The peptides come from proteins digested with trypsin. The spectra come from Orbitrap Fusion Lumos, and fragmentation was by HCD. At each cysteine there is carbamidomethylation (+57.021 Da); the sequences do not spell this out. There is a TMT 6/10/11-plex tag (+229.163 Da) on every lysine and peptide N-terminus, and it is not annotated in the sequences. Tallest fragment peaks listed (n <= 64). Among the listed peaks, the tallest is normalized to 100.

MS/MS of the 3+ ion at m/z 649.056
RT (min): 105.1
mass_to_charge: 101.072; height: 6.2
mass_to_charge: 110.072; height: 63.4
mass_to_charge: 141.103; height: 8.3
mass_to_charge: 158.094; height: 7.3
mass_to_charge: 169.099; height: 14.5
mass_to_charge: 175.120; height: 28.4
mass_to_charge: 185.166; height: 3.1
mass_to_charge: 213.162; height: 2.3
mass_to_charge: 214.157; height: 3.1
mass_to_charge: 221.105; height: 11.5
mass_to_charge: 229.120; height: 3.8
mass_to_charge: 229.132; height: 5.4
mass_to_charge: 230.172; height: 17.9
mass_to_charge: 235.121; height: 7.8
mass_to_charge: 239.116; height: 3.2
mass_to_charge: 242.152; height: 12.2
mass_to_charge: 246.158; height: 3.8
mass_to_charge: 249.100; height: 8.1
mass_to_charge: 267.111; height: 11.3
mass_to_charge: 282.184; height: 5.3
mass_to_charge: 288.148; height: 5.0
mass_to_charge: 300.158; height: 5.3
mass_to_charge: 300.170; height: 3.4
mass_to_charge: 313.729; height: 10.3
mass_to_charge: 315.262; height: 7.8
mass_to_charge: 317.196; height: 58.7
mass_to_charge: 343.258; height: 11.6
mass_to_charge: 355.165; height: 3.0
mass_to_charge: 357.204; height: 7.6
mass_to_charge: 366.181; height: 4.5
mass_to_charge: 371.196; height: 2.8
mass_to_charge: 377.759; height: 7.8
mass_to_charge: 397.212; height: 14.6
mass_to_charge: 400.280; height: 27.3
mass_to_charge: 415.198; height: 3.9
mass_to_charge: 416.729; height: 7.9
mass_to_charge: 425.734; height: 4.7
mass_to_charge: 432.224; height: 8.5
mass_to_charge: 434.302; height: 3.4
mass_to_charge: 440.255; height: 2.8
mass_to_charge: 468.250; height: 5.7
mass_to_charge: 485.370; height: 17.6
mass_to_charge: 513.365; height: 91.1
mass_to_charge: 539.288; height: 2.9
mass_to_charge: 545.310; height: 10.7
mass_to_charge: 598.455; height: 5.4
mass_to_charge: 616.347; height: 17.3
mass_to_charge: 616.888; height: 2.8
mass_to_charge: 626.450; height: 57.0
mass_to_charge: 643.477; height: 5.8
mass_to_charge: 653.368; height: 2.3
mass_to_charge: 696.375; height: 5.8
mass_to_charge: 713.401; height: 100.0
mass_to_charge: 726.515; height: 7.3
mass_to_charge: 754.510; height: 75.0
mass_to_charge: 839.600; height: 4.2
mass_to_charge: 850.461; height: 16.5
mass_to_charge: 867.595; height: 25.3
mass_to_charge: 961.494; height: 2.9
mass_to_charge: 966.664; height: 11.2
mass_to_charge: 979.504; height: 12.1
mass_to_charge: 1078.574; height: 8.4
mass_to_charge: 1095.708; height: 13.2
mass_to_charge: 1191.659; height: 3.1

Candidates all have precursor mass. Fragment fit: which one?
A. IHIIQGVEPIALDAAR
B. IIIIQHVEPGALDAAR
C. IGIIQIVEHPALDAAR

Answer: C (IGIIQIVEHPALDAAR).

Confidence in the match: confident
Peak identities:
| m/z | ion |
|---|---|
| 175.120 | y1 |
| 246.158 | y2 |
| 317.196 | y3 |
| 432.224 | y4 |
| 545.310 | y5 |
| 616.347 | y6 |
| 713.401 | y7 |
| 357.204 | y7++ |
| 850.461 | y8 |
| 425.734 | y8++ |
| 979.504 | y9 |
| 1078.574 | y10 |
| 1191.659 | y11 |
| 343.258 | b1 |
| 400.280 | b2 |
| 513.365 | b3 |
| 626.450 | b4 |
| 754.510 | b5 |
| 867.595 | b6 |
| 966.664 | b7 |
| 1095.708 | b8 |
| 616.888 | b9++ |
| 158.094 | y1-NH3 |
| 229.132 | y2-NH3 |
| 300.170 | y3-NH3 |
| 415.198 | y4-NH3 |
| 696.375 | y7-NH3 |
| 416.729 | y8-H2O++ |
| 961.494 | y9-H2O |
| 315.262 | a1 |
| 485.370 | a3 |
| 598.455 | a4 |
| 726.515 | a5 |
| 839.600 | a6 |
| 141.103 | PA-CO internal |
| 169.099 | PA internal |
| 185.166 | IV-CO internal |
| 213.162 | IV internal |
| 214.157 | IQ-CO internal |
| 229.120 | VE internal |
| 235.121 | HP internal |
| 239.116 | EH-CO internal |
| 242.152 | IQ internal |
| 249.100 | EH-H2O internal |
| 267.111 | EH internal |
| 282.184 | PAL internal |
| 300.158 | ALD internal |
| 366.181 | VEH internal |
| 371.196 | ALDA internal |
| 397.212 | PALD internal |
| 468.250 | PALDA internal |
| 539.288 | PALDAA internal |
| 101.072 | imm Q |
| 110.072 | imm H |
| 230.172 | intact tag |